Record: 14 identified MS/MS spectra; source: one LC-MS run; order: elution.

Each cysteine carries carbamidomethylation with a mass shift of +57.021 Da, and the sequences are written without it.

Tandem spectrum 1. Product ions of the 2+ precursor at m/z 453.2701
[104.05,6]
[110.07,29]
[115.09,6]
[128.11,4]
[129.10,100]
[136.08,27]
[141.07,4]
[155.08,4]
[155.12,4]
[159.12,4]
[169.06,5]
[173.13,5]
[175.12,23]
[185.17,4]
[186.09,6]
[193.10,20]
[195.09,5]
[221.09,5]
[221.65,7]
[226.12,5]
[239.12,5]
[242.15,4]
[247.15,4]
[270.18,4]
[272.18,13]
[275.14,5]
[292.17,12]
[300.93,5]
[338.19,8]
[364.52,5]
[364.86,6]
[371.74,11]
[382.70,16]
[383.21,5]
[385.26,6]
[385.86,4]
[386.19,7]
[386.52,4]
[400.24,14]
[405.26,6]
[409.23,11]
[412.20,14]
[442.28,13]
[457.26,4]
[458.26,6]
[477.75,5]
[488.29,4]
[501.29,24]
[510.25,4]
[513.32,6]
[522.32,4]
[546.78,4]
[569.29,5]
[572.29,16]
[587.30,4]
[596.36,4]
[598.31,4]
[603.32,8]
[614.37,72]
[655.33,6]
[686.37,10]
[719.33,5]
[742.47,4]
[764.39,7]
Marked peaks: 175.12 (y1) | 400.24 (y3) | 501.29 (y4) | 614.37 (y5) | 742.47 (y6) | 371.74 (y6²⁺) | 292.17 (b2) | 405.26 (b3) | 383.21 (y3-NH3) | 596.36 (y5-H2O) | 275.14 (b2-NH3) | 488.29 (b4-H2O) | 136.08 (immonium Y)
Rank 1: YKLTPQR
Assignment confidence: very high
Monoisotopic mass: 904.5131 Da
Error: +13.9 ppm
Bond coverage: 5 of 6

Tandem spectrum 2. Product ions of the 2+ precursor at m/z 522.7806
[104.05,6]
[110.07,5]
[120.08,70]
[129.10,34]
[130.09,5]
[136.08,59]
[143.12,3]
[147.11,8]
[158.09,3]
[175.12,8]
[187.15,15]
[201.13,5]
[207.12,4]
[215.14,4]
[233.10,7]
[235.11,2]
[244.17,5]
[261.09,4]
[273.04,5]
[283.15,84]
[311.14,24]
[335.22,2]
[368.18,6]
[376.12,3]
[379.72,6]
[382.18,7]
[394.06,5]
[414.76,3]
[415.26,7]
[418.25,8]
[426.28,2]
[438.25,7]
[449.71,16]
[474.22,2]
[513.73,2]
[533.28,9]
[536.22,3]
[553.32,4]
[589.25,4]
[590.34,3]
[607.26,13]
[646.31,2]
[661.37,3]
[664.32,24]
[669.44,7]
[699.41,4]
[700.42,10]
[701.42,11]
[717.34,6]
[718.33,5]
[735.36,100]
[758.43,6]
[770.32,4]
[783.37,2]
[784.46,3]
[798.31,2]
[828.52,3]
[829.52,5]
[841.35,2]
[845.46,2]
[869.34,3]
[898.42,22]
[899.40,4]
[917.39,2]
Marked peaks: 147.11 (y1) | 244.17 (y2) | 669.44 (y6) | 335.22 (y6²⁺) | 784.46 (y7) | 261.09 (b2) | 376.12 (b3) | 129.10 (y1-H2O) | 130.09 (y1-NH3) | 783.37 (b7-H2O) | 233.10 (a2) | 104.05 (immonium M)
Rank 1: MEDPSKLPK
Assignment confidence: high
Monoisotopic mass: 1043.5321 Da
Error: +13.9 ppm
Bond coverage: 4 of 8
Probable co-eluting peptide: FYAMDRDK, 2+, precursor 523.25. Ions: 311.14 (b2) | 382.18 (b3) | 418.25 (y3) | 533.28 (y4) | 664.32 (y5) | 735.36 (y6) | 898.42 (y7)

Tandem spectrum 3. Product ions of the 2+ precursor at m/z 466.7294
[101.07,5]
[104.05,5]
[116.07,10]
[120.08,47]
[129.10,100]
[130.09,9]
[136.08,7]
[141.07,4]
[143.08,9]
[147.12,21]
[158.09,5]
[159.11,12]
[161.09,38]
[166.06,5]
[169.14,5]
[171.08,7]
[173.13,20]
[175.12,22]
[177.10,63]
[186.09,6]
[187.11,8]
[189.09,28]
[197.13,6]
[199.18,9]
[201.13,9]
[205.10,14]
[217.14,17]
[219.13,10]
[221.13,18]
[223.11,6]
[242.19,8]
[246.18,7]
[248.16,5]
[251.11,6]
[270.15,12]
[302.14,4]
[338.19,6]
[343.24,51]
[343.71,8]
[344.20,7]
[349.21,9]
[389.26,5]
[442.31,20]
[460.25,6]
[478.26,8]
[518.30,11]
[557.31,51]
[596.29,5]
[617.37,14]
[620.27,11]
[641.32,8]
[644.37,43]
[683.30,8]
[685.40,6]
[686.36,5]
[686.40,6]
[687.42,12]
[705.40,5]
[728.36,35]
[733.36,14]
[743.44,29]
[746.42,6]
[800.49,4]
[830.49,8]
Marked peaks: 147.12 (y1) | 248.16 (y2) | 349.21 (y3) | 478.26 (y4) | 641.32 (y5) | 728.36 (y6) | 205.10 (b2) | 129.10 (y1-H2O) | 130.09 (y1-NH3) | 460.25 (y4-H2O) | 177.10 (a2) | 120.08 (immonium F) | 136.08 (immonium Y)
Rank 1: GFSYETTK
Assignment confidence: very high
Monoisotopic mass: 931.4287 Da
Error: +16.6 ppm
Bond coverage: 6 of 7
Probable co-eluting peptide: GGAEVETLR, 2+, precursor 466.25. Ions: 175.12 (y1) | 186.09 (b3) | 389.26 (y3) | 518.30 (y4) | 617.37 (y5) | 746.42 (y6)

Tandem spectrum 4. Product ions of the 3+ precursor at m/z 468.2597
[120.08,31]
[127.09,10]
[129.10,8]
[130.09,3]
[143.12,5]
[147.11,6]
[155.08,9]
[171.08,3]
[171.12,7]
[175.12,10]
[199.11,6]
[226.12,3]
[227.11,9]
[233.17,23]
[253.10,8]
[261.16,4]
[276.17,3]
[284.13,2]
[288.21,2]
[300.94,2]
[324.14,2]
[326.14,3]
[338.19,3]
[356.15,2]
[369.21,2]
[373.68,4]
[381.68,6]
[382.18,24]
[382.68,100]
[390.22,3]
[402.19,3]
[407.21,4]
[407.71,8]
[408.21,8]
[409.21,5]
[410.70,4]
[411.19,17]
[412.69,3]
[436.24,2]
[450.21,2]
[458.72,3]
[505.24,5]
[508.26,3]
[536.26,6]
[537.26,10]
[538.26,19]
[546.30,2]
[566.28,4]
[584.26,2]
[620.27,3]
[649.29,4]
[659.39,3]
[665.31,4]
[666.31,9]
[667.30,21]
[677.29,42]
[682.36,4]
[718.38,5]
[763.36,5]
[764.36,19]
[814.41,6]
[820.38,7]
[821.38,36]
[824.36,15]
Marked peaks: 175.12 (y1) | 288.21 (y2) | 718.38 (y6) | 227.11 (b2-NH3)
Rank 1: KDVDKVSEDVLR
Assignment confidence: high
Monoisotopic mass: 1401.7464 Da
Error: +7.8 ppm
Bond coverage: 3 of 11

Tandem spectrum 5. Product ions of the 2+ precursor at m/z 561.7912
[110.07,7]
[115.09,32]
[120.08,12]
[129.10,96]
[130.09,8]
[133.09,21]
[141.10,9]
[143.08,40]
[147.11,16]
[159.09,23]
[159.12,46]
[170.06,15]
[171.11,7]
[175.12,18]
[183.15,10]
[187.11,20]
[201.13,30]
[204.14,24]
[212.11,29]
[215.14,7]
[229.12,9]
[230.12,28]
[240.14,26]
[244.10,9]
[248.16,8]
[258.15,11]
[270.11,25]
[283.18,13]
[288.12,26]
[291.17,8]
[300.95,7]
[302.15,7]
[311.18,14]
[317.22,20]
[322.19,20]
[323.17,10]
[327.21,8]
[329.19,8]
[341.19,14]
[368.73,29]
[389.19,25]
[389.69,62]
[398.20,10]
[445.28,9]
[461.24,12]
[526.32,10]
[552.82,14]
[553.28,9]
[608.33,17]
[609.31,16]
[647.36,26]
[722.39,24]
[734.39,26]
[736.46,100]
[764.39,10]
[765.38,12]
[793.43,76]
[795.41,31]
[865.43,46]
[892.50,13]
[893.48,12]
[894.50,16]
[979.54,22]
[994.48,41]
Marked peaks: 175.12 (y1) | 322.19 (y2) | 647.36 (y5) | 734.39 (y6) | 865.43 (y7) | 994.48 (y8) | 258.15 (b2) | 389.19 (b3) | 240.14 (b2-H2O) | 553.28 (precursor-NH3²⁺) | 120.08 (immonium F)
Rank 1: KEMSPVEFR
Assignment confidence: very high
Monoisotopic mass: 1121.5539 Da
Error: +12.4 ppm
Bond coverage: 6 of 8
Probable co-eluting peptide: AASVANYQLGK, 2+, precursor 561.31. Ions: 143.08 (b2) | 147.11 (y1) | 204.14 (y2) | 230.12 (b3) | 317.22 (y3) | 329.19 (b4) | 445.28 (y4) | 722.39 (y6) | 793.43 (y7) | 892.50 (y8) | 979.54 (y9)

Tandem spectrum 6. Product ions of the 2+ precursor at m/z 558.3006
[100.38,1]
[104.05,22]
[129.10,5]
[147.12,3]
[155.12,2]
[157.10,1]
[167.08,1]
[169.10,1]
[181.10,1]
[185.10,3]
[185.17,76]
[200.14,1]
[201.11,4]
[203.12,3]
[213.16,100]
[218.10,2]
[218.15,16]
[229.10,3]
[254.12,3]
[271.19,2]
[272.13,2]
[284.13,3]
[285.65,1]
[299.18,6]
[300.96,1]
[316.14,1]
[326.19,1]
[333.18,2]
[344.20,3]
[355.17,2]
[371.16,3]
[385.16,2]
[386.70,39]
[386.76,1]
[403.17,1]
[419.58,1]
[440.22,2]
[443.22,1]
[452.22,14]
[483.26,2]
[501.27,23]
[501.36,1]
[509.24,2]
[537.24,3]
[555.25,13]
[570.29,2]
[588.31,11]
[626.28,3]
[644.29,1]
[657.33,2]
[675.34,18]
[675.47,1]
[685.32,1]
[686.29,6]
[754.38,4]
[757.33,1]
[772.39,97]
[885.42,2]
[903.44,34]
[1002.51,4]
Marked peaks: 147.12 (y1) | 218.15 (y2) | 333.18 (y3) | 501.27 (y5) | 588.31 (y6) | 675.34 (y7) | 772.39 (y8) | 386.70 (y8²⁺) | 903.44 (y9) | 452.22 (y9²⁺) | 1002.51 (y10) | 213.16 (b2) | 344.20 (b3) | 129.10 (y1-H2O) | 200.14 (y2-H2O) | 483.26 (y5-H2O) | 570.29 (y6-H2O) | 285.65 (y6-H2O²⁺) | 657.33 (y7-H2O) | 754.38 (y8-H2O) | 885.42 (y9-H2O) | 443.22 (y9-H2O²⁺) | 326.19 (b3-H2O) | 185.17 (a2) | 157.10 (int(PS-CO)) | 167.08 (int(PS-H2O)) | 169.10 (int(PA)) | 185.10 (int(PS)) | 201.11 (int(MP-CO)) | 229.10 (int(MP)) | 254.12 (int(PSS-H2O)) | 272.13 (int(PSS)) | 284.13 (int(PAD)) | 316.14 (int(MPS)) | 355.17 (int(PADA)) | 371.16 (int(SPAD)) | 403.17 (int(MPSS)) | 440.22 (int(PSSPA)) | 555.25 (int(PSSPAD)) | 104.05 (immonium M)
Rank 1: IVMPSSPADAK
Assignment confidence: very high
Monoisotopic mass: 1114.5692 Da
Error: +15.6 ppm
Bond coverage: 9 of 10

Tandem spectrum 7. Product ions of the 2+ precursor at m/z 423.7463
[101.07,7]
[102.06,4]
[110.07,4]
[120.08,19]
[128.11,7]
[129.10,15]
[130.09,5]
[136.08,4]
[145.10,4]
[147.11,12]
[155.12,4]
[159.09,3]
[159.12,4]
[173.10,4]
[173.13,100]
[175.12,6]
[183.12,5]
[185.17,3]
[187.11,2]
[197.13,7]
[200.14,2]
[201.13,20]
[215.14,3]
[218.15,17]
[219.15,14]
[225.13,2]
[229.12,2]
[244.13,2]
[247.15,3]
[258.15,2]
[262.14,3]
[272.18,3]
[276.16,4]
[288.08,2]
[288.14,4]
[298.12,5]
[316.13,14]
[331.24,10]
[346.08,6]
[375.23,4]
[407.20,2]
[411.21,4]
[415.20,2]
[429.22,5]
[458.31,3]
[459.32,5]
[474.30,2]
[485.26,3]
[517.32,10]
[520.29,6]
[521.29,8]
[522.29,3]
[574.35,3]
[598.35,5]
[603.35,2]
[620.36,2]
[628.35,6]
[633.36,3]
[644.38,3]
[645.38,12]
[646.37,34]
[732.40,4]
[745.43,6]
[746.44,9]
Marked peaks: 147.11 (y1) | 218.15 (y2) | 331.24 (y3) | 517.32 (y4) | 646.37 (y5) | 745.43 (y6) | 201.13 (b2) | 129.10 (y1-H2O) | 130.09 (y1-NH3) | 200.14 (y2-H2O) | 628.35 (y5-H2O) | 183.12 (b2-H2O) | 173.13 (a2) | 229.12 (int(VE)) | 288.14 (int(EW-CO)) | 298.12 (int(EW-H2O)) | 316.13 (int(EW)) | 411.21 (int(EWI-H2O)) | 415.20 (int(VEW)) | 429.22 (int(EWI)) | 102.06 (immonium E) | 159.09 (immonium W)
Rank 1: TVEWIAK
Assignment confidence: very high
Monoisotopic mass: 845.4647 Da
Error: +15.7 ppm
Bond coverage: 6 of 6

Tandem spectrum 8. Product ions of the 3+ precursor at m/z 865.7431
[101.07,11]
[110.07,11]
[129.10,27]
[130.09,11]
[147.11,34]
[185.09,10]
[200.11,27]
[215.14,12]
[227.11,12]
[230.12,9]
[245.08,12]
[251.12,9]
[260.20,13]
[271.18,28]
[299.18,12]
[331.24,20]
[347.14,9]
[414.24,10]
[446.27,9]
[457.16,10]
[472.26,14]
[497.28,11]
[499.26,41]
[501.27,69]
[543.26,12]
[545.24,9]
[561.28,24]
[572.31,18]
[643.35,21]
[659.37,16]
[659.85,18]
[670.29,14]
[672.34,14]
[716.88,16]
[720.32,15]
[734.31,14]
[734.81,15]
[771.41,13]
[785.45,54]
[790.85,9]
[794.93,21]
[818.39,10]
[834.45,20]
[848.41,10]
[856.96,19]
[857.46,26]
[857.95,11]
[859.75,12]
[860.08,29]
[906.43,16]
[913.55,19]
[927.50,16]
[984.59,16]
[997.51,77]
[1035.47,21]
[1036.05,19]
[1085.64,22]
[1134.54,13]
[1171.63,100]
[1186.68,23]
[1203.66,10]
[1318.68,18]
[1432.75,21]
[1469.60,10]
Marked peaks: 147.11 (y1) | 472.26 (y4) | 672.34 (y6) | 771.41 (y7) | 997.51 (y9) | 499.26 (y9²⁺) | 230.12 (b2) | 129.10 (y1-H2O) | 130.09 (y1-NH3) | 457.16 (b4-NH3) | 670.29 (b12-NH3²⁺) | 734.31 (b13-H2O²⁺) | 790.85 (b14-H2O²⁺) | 101.07 (a1) | 859.75 (precursor-H2O³⁺) | 860.08 (precursor-NH3³⁺) | 110.07 (immonium H) | 734.81 (b13-H2O²⁺+i)
Rank 1: QTDEATMAHWNAELPEVAEHTSK
Assignment confidence: high
Monoisotopic mass: 2594.1707 Da
Error: +14.1 ppm
Bond coverage: 6 of 22

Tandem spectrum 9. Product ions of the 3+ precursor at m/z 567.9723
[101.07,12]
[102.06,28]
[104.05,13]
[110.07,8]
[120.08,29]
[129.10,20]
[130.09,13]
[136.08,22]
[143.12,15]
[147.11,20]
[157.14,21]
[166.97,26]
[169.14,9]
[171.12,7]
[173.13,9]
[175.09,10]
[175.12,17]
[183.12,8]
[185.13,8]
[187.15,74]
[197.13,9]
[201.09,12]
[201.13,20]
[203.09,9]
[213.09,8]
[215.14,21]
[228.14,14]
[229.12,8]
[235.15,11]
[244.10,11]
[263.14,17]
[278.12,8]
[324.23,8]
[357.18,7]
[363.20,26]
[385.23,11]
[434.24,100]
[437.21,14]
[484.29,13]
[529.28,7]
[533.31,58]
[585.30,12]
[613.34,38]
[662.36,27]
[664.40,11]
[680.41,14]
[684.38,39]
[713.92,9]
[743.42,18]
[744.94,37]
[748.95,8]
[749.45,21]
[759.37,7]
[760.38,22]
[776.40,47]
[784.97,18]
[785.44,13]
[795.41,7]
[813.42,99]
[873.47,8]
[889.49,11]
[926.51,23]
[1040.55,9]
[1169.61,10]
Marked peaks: 175.12 (y1) | 363.20 (y3) | 434.24 (y4) | 533.31 (y5) | 662.36 (y6) | 776.40 (y7) | 889.49 (y8) | 385.23 (b3) | 484.29 (b4) | 613.34 (b5) | 684.38 (b6) | 813.42 (b7) | 926.51 (b8) | 1040.55 (b9) | 1169.61 (b10) | 585.30 (b10²⁺) | 759.37 (y7-NH3) | 795.41 (b7-H2O) | 143.12 (int(VA-CO)) | 171.12 (int(VA)) | 201.09 (int(EA)) | 201.13 (int(ID-CO)) | 228.14 (int(LN)) | 229.12 (int(ID)) | 244.10 (int(NE)) | 357.18 (int(ELN)) | 102.06 (immonium E)
Rank 1: RIDVEAELNEVASTR
Assignment confidence: very high
Monoisotopic mass: 1700.8693 Da
Error: +15.1 ppm
Bond coverage: 11 of 14

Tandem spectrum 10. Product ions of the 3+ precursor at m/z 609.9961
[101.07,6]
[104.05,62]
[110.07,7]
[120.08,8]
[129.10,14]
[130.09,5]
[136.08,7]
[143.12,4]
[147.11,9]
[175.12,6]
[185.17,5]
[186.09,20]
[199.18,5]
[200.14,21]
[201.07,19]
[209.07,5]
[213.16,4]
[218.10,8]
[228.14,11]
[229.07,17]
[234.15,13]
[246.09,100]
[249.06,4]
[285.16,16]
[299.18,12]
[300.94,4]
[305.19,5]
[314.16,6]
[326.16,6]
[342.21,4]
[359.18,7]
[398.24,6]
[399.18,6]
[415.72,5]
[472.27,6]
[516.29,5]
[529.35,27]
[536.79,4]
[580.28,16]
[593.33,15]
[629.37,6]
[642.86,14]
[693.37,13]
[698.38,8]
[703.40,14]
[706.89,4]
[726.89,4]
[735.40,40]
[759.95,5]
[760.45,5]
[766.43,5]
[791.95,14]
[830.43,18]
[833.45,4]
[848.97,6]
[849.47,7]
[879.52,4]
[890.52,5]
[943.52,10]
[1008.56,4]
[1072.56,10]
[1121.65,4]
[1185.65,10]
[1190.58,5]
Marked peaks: 147.11 (y1) | 234.15 (y2) | 305.19 (y3) | 580.28 (y6) | 693.37 (y7) | 830.43 (y8) | 415.72 (y8²⁺) | 943.52 (y9) | 472.27 (y9²⁺) | 1072.56 (y10) | 536.79 (y10²⁺) | 1185.65 (y11) | 593.33 (y11²⁺) | 642.86 (y12²⁺) | 706.89 (y13²⁺) | 735.40 (y14²⁺) | 791.95 (y15²⁺) | 848.97 (y16²⁺) | 246.09 (b2) | 359.18 (b3) | 129.10 (y1-H2O) | 130.09 (y1-NH3) | 516.29 (y6-CH4SO) | 629.37 (y7-CH4SO) | 766.43 (y8-CH4SO) | 879.52 (y9-CH4SO) | 1008.56 (y10-CH4SO) | 1121.65 (y11-CH4SO) | 698.38 (y13-NH3²⁺) | 703.40 (y14-CH4SO²⁺) | 726.89 (y14-NH3²⁺) | 759.95 (y15-CH4SO²⁺) | 229.07 (b2-NH3) | 399.18 (b4-NH3) | 218.10 (a2) | 185.17 (int(VL-CO)) | 186.09 (int(GQ)) | 200.14 (int(NI-CO)) | 213.16 (int(VL)) | 228.14 (int(NI)) | 285.16 (int(NIG)) | 299.18 (int(IGQ)) | 342.21 (int(VLE)) | 398.24 (int(IGQV)) | 101.07 (immonium Q) | 104.05 (immonium M) | 110.07 (immonium H) | 760.45 (y15-CH4SO²⁺+i) | 849.47 (y16²⁺+i)
Rank 1: MNIGQVLELHLGM(+15.99)AASK
Assignment confidence: very high
Monoisotopic mass: 1826.9383 Da
Error: +15.4 ppm
Bond coverage: 14 of 16

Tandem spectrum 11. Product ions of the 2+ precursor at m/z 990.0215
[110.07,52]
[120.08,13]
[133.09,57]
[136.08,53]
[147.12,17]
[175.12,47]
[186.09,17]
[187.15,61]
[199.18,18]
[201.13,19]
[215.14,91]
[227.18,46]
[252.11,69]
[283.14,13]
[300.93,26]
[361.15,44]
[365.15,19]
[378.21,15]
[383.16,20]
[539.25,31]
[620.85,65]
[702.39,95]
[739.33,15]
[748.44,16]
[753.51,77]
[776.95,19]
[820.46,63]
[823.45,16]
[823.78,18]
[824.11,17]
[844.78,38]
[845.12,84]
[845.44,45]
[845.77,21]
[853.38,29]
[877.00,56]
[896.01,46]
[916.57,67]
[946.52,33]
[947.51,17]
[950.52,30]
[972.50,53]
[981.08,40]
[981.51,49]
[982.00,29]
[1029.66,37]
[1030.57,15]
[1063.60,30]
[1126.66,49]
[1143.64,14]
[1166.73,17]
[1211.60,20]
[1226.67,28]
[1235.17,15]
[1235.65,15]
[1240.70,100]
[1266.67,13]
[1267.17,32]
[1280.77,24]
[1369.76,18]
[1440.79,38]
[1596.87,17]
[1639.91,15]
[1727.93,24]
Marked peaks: 175.12 (y1) | 1126.66 (y10) | 1240.70 (y11) | 620.85 (y11²⁺) | 1369.76 (y12) | 1440.79 (y13) | 1596.87 (y15) | 1727.93 (y16) | 252.11 (b2) | 383.16 (b3) | 539.25 (b5) | 739.33 (b7) | 853.38 (b8) | 365.15 (b3-H2O) | 981.51 (precursor-NH3²⁺) | 110.07 (immonium H)
Rank 1: HNMGVAENPVLDTLELAR
Assignment confidence: high
Monoisotopic mass: 1977.9942 Da
Error: +17.3 ppm
Bond coverage: 7 of 17

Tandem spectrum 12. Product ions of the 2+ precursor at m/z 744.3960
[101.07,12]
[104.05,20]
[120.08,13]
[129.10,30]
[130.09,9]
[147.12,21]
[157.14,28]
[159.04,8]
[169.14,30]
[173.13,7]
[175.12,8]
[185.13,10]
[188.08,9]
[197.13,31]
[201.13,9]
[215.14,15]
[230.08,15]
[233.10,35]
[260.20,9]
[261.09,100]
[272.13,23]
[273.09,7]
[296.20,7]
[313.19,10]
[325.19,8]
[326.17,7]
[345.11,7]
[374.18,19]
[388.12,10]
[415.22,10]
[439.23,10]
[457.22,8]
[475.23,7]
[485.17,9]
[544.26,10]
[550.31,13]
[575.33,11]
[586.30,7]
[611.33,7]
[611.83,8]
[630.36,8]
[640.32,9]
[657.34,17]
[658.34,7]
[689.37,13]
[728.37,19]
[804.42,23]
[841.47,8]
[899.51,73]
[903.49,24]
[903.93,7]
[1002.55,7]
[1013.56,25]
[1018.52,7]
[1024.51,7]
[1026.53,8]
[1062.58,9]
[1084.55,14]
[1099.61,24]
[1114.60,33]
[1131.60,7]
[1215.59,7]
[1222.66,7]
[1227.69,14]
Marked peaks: 147.12 (y1) | 260.20 (y2) | 575.33 (y4) | 689.37 (y5) | 899.51 (y7) | 1013.56 (y8) | 1114.60 (y9) | 1227.69 (y10) | 261.09 (b2) | 374.18 (b3) | 475.23 (b4) | 129.10 (y1-H2O) | 130.09 (y1-NH3) | 457.22 (b4-H2O) | 233.10 (a2) | 197.13 (int(IT-H2O)) | 215.14 (int(IT)) | 325.19 (int(NPL)) | 640.32 (int(PLNWE)) | 104.05 (immonium M)
Rank 1: MEITNPLNWEIK
Assignment confidence: very high
Monoisotopic mass: 1486.7490 Da
Error: +19.1 ppm
Bond coverage: 8 of 11

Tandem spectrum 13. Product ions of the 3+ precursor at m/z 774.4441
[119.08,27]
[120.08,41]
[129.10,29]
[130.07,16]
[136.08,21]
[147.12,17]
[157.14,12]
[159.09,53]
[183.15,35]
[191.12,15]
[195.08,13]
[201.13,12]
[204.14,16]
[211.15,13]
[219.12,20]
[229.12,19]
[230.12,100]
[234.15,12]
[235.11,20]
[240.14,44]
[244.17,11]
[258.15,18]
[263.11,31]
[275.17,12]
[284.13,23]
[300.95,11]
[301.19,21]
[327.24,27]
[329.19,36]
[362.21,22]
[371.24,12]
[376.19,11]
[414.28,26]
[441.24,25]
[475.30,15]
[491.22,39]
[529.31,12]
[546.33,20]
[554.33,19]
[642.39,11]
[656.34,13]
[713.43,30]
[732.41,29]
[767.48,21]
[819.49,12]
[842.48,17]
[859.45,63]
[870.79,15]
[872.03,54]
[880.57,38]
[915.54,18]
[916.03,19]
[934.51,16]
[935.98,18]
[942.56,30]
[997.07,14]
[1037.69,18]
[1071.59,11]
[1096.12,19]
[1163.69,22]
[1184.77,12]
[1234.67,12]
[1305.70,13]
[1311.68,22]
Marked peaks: 147.12 (y1) | 234.15 (y2) | 1037.69 (y10) | 872.03 (y17²⁺) | 915.54 (y18²⁺) | 997.07 (y19²⁺) | 230.12 (b2) | 329.19 (b3) | 129.10 (y1-H2O) | 301.19 (a3) | 240.14 (int(GSI-H2O)) | 258.15 (int(GSI)) | 120.08 (immonium F) | 136.08 (immonium Y)
Rank 1: TQVYSPGFGSIFPKPVIGIVSK
Assignment confidence: high
Monoisotopic mass: 2320.2831 Da
Error: +11.8 ppm
Bond coverage: 7 of 21
Probable co-eluting peptide: FDIDIPSDEKNLDGLNFLAGK, 3+, precursor 774.40. Ions: 204.14 (y2) | 263.11 (b2) | 275.17 (y3) | 376.19 (b3) | 491.22 (b4) | 819.49 (y8) | 934.51 (y9)

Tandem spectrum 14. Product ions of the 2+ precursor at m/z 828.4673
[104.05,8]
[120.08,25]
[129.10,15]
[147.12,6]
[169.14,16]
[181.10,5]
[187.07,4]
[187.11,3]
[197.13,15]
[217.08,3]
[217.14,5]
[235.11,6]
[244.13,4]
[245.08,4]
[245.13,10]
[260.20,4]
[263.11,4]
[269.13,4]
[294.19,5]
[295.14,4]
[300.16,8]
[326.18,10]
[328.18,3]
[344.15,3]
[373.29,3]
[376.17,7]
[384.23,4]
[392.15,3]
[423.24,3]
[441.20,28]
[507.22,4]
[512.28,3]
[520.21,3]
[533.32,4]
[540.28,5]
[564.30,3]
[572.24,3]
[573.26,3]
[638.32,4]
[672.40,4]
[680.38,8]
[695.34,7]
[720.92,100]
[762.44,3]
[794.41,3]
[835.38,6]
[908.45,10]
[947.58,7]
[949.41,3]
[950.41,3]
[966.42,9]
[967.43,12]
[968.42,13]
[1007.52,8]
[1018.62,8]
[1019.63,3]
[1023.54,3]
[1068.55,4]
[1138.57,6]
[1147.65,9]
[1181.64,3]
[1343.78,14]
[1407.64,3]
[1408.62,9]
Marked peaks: 147.12 (y1) | 260.20 (y2) | 373.29 (y3) | 947.58 (y9) | 1018.62 (y10) | 1147.65 (y11) | 1343.78 (y13) | 720.92 (y14²⁺) | 638.32 (b7) | 129.10 (y1-H2O) | 762.44 (y15-H2O²⁺) | 295.14 (b4-H2O) | 294.19 (int(PPV)) | 300.16 (int(VEA)) | 326.18 (int(PVE)) | 120.08 (immonium F)
Rank 1: GGTPPVEAGAFVAELIK
Assignment confidence: high
Monoisotopic mass: 1654.8930 Da
Error: +16.3 ppm
Bond coverage: 8 of 16
Probable co-eluting peptide: DFEQMVNVMNQFR, 2+, precursor 829.39. Ions: 263.11 (b2) | 392.15 (b3) | 520.21 (b4) | 564.30 (y4) | 695.34 (y5) | 794.41 (y6) | 908.45 (y7) | 1007.52 (y8) | 1138.57 (y9)

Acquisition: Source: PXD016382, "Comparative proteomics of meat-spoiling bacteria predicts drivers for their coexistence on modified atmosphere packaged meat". Five meat-spoiling bacteria (Brochothrix thermosphacta and four lactic acid bacteria of the genera Carnobacterium and Leuconostoc) were grown in a meat simulation medium under constant aeration with air, 100% N2, 30% CO2/70% O2 or 30% CO2/70% N2. The study asks how oxygen and carbon dioxide reshape each species' proteome, using label-free quantitative proteomics of exponential-phase cells from triplicate cultures. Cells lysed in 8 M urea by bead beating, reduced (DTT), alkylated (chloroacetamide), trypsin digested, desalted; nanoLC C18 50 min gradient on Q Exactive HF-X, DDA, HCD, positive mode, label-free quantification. The sample: material: bacterial cells; medium: meat simulation medium; time: exponential growth phase. Proteolysis was carried out with trypsin. Instrument: Q Exactive HF-X (fragmentation by HCD).